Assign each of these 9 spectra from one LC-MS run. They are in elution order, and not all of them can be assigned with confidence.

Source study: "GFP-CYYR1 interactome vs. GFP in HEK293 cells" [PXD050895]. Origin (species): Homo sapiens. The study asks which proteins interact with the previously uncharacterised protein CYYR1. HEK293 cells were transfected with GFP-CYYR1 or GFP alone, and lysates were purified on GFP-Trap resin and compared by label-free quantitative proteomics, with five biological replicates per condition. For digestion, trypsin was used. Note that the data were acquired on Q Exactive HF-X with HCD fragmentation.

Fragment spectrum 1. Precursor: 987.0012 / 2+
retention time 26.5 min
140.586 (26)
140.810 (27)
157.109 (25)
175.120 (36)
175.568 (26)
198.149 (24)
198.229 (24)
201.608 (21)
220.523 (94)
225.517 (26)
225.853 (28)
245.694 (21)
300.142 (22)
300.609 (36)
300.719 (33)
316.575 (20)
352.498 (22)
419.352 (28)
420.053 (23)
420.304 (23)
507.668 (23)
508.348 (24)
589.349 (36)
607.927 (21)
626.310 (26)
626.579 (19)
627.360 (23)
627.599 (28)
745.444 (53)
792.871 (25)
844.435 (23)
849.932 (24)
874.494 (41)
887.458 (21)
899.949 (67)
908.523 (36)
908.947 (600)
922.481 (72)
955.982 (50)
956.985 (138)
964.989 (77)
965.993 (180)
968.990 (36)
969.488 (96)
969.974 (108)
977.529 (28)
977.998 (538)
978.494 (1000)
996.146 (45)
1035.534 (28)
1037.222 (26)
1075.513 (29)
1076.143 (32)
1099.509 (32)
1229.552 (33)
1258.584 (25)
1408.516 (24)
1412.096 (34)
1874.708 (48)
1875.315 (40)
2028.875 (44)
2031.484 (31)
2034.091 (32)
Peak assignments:
157.109	y1-H2O+
175.120	y1+
589.349	y5+
745.444	y6+
849.932	y16-NH3++
874.494	y7+
899.949	b18++
922.481	y18++
977.998	p-H2O++
978.494	p-NH3++
1099.509	b12+
Possible identities:
#1 EAGTVGRGGGQEERPFVAR (probable, 90%)
Bond coverage: 5 of 18
From protein: Ketosamine-3-kinase (FN3KRP, Q9HA64)
Order not fixed by the main ion series: A2-E12, P15-A18

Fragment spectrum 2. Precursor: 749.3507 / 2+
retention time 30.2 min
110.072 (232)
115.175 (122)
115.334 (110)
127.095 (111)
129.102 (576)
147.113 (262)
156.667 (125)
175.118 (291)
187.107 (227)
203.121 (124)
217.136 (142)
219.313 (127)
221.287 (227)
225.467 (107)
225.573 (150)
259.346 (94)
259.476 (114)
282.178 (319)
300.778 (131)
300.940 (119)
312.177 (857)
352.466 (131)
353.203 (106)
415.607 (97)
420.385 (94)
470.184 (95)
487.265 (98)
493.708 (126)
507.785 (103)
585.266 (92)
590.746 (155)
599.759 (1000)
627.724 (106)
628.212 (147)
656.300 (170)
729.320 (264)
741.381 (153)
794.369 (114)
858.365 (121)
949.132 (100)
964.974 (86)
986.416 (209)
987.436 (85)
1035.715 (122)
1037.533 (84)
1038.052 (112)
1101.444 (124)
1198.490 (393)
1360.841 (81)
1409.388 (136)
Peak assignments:
110.072	immonium H
175.118	y1+
187.107	b2+
282.178	b3-H2O+
312.177	y2+
470.184	internal PDGAE
493.708	y10++
585.266	y5+
590.746	y12-H2O++
599.759	y12++
656.300	y13++
729.320	y7+
858.365	y8+
986.416	y10+
1101.444	y11+
1198.490	y12+
Possible identities:
#1 VSLPDGAEGSGTDHR (confident, 99%)
Bond coverage: 9 of 14
From protein: Copper-transporting ATPase 2 (ATP7B, P35670)
Order not fixed by the main ion series: V1-S2, G6-A7, G9-S10, G11-D13

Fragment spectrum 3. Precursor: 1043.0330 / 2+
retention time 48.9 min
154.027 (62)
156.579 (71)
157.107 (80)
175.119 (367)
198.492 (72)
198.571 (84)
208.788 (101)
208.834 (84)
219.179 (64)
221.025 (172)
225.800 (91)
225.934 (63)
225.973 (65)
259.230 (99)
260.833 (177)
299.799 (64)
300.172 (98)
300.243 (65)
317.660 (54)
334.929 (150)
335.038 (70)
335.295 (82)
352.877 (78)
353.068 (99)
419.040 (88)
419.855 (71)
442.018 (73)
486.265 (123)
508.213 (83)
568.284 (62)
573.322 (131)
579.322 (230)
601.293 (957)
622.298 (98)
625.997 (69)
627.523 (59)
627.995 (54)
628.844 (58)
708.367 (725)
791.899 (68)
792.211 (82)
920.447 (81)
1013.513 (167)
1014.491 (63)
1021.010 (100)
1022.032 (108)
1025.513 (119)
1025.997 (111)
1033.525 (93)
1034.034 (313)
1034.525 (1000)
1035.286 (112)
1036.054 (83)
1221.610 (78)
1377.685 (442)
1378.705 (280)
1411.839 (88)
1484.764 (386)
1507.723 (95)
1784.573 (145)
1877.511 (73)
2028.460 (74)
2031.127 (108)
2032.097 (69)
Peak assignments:
157.107	y1-H2O+
175.119	y1+
486.265	b4+
579.322	y5+
601.293	b5+
708.367	y6+
791.899	y14-NH3++
920.447	b8+
1033.525	b9+
1034.034	p-H2O++
1034.525	p-NH3++
1377.685	b12+
1484.764	y13+
Possible identities:
#1 RLSEDYGVLKTDEGIAYR (probable, 90%)
Bond coverage: 7 of 17
From protein: Peroxiredoxin-2 (PRDX2, P32119)
Order not fixed by the main ion series: R1-E4, Y6-V8, K10-D12, G14-Y17

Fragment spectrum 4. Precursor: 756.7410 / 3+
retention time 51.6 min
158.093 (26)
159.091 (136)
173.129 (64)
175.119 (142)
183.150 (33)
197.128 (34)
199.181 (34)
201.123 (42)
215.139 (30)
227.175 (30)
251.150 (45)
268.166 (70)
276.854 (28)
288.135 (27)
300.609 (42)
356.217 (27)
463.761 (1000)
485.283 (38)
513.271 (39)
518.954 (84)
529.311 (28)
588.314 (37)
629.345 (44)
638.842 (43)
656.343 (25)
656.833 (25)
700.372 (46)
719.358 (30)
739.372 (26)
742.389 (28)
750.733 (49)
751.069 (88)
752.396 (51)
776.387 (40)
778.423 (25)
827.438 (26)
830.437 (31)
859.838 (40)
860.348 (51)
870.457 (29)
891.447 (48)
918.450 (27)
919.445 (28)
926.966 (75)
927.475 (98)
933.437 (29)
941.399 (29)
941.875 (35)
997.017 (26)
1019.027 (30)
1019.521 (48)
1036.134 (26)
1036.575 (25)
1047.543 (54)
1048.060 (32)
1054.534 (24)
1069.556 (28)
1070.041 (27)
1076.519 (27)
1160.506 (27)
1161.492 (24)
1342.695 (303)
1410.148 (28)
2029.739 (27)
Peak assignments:
158.093	y1-NH3+
175.119	y1+
197.128	b2-H2O+
215.139	b2+
268.166	b3-H2O+
463.761	y9++
529.311	y5+
700.372	b13++
750.733	p-H2O+++
751.069	p-NH3+++
870.457	b8+
891.447	y16-NH3++
926.966	y17-NH3++
927.475	y17-NH3++ isotope
1019.027	y19-NH3++
1019.521	y19-NH3++ isotope
1047.543	b20++
1069.556	y20-NH3++
1342.695	b12+
Possible identities:
#1 LTALAEDRPLFDGPSRPSVAR (probable, 90%)
Bond coverage: 6 of 20
From protein: Pre-mRNA cleavage complex 2 protein Pcf11 (PCF11, O94913)
Order not fixed by the main ion series: L1-T2, A3-R8, P9-D12, P14-R16, P17-A20

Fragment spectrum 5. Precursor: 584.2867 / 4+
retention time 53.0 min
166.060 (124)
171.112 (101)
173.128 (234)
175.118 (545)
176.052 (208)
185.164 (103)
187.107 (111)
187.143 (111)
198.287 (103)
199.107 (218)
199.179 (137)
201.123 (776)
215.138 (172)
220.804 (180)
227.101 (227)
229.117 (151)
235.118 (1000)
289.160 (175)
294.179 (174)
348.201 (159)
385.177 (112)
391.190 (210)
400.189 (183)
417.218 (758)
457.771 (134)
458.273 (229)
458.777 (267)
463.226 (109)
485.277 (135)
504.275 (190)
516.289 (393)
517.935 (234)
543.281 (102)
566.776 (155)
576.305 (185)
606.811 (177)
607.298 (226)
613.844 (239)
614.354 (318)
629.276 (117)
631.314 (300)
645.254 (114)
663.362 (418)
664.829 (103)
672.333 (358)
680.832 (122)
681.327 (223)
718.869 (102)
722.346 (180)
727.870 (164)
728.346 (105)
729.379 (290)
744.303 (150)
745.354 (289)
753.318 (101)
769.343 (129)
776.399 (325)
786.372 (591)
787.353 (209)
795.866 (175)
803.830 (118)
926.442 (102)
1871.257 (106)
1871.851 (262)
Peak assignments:
175.118	y1+
201.123	a2+
229.117	b2+
289.160	y2+
348.201	internal IPH
400.189	y3-NH3+
417.218	y3+
463.226	b4+
516.289	y4+
576.305	b5+
607.298	b11++
631.314	y5+
680.832	b12++
722.346	b13-H2O++
745.354	y6+
786.372	b14-H2O++
Possible identities:
#1 DIPHLPGDRPDFTQNDVQNR (confident, 99%)
Bond coverage: 11 of 19
From protein: SUMO-interacting motif-containing protein 1 (SIMC1, Q8NDZ2)
Order not fixed by the main ion series: D1-I2, P3-H4, P6-D11, T13-Q14

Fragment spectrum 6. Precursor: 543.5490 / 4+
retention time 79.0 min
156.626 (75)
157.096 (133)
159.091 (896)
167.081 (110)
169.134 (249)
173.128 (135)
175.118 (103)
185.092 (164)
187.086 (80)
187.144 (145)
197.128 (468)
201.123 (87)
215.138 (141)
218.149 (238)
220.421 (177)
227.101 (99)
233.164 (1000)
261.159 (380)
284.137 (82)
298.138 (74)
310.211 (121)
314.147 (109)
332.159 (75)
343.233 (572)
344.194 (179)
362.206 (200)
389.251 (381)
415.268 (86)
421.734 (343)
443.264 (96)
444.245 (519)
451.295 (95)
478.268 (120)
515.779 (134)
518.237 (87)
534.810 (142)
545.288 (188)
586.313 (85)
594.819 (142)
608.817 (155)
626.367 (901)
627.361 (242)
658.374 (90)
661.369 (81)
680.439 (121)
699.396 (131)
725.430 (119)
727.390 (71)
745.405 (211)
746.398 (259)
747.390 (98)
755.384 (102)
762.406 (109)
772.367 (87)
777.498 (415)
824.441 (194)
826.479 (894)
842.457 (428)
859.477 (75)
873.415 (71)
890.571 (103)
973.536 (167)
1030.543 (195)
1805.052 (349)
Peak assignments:
159.091	immonium W
201.123	y2-NH3+
218.149	y2+
227.101	b2-NH3+
298.138	internal PEA
310.211	internal VLP
314.147	internal PSF-H2O
332.159	internal PSF
344.194	b9+++
421.734	y8++
444.245	y4+
478.268	y9++
515.779	b9++
518.237	internal PSFW
545.288	y5+
586.313	b5+
608.817	b10++
658.374	y6+
699.396	b6+
727.390	y7-H2O+
745.405	y7+
824.441	y8-H2O+
842.457	y8+
1030.543	b9+
Possible identities:
#1 DKDKVLPSFWIPSLTPEAK (confident, 99%)
Bond coverage: 10 of 18
From protein: Nitric oxide synthase-interacting protein (NOSIP, Q9Y314)
Order not fixed by the main ion series: D1-V5, P7-F9, P16-E17, A18-K19
Apparently also in the isolation window: LFTVPWPVK [z=2] - b2+ 261.159, y3+ 343.233, b3+ 362.206, y5+ 626.367, y6+ 725.430, y7+ 826.479

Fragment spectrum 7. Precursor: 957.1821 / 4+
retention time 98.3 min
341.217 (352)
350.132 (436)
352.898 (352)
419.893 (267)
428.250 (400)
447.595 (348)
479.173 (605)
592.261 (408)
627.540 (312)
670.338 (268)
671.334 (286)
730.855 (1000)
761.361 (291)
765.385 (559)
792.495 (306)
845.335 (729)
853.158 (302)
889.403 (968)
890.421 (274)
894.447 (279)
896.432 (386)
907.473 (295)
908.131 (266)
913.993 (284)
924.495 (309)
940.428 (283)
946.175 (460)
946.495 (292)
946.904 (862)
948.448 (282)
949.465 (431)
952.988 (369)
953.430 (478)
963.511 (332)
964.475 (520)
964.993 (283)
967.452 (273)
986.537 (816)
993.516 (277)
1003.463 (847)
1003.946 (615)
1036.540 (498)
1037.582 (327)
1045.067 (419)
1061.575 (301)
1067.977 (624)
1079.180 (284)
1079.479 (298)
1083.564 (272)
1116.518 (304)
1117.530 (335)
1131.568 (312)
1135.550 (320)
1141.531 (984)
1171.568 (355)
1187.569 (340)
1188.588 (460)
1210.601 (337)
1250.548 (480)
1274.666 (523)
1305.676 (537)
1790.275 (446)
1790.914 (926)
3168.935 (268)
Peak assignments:
350.132	b3+
479.173	b4+
592.261	b5+
730.855	y12++
761.361	y19+++
889.403	y15++
940.428	y23+++
967.452	b16++
1003.463	y17++
1067.977	y18++
1116.518	y28+++
1117.530	b10-H2O+
1141.531	y19++
1250.548	b11+
Possible identities:
#1 ADYEIASKEQDFFFELDAMDHLQSFIADCDRR (probable, 90%)
Bond coverage: 11 of 31
From protein: Putative RNA-binding protein Luc7-like 2 (LUC7L2, Q9Y383)
Order not fixed by the main ion series: A1-Y3, A6-E9, Q10-D11, A18-D20, H21-R32

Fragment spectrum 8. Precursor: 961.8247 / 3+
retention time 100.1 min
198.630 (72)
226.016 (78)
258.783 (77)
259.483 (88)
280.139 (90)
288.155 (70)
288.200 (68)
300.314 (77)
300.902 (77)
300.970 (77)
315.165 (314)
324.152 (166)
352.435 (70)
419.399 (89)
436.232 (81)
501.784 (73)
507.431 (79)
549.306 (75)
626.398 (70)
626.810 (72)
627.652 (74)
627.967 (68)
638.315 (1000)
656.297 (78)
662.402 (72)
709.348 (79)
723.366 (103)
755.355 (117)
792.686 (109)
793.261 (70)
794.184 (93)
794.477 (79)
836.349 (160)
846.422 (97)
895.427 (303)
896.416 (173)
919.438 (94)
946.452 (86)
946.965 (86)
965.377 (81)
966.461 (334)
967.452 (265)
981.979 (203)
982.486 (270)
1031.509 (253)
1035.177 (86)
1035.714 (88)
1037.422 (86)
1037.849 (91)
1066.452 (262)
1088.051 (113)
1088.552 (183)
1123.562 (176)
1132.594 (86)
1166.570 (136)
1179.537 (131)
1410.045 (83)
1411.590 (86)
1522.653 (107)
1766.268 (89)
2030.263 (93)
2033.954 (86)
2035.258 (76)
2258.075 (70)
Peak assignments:
280.139	b3+
315.165	y3+
324.152	internal PPE
436.232	b5+
549.306	b6+
638.315	y6+
662.402	b7+
709.348	y7+
846.422	b16++
946.452	b18++
981.979	b19++
982.486	b19++ isotope
1031.509	b20++
1088.051	b21++
1088.552	b21++ isotope
1123.562	b22++
Possible identities:
#1 AAHGVLLQALDEMRADAEAVLAPPEPAQ (probable, 90%)
Bond coverage: 11 of 27
From protein: Immunity-related GTPase family Q protein (IRGQ, Q8WZA9)
Order not fixed by the main ion series: A1-H3, G4-V5, Q8-D16, A17-E18, P23-E25, P26-Q28

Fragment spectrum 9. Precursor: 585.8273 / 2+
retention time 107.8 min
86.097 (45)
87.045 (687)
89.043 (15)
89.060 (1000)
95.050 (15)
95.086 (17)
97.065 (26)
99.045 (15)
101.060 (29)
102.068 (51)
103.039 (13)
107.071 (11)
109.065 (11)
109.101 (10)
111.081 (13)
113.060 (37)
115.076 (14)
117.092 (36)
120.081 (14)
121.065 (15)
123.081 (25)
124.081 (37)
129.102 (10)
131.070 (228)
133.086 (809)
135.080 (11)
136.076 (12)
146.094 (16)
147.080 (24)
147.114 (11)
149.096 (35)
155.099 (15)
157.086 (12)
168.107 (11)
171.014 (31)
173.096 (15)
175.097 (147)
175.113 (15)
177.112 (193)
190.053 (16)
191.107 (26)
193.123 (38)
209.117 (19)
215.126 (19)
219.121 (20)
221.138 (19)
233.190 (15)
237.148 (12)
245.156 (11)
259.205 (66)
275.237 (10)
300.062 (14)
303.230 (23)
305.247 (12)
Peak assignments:
120.081	immonium F
129.102	y1-H2O+
136.076	immonium Y
147.114	y1+
Possible identities:
#1 AGKYTVSVFAK (possible, 60%)
#2 other (possible, 40%)